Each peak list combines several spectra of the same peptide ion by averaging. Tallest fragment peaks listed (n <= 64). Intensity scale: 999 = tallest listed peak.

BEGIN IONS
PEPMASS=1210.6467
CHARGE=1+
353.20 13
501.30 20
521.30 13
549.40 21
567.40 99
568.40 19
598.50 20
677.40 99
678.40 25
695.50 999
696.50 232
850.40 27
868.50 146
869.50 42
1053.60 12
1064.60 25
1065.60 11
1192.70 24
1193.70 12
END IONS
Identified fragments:
mz,ion
695.50,y7
868.50,b8
1064.60,b10 +PV
677.40,y7-H2O
850.40,b8-H2O
1192.70,precursor-H2O
678.40,y7-H2O isotope
696.50,y7 isotope
869.50,b8 isotope
1065.60,b10 isotope
Peptide call: ITWDPPSAPVK, 0.99
PTMs: none; Backbone bonds with an ion: 3 of 10; Stretches of unproven order: I1-D4, P5-A8, P9-V10

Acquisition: Taxonomy: Rattus norvegicus. MS/MS fragmentation: CID. The fragment scans are low resolution (about ±0.5 m/z).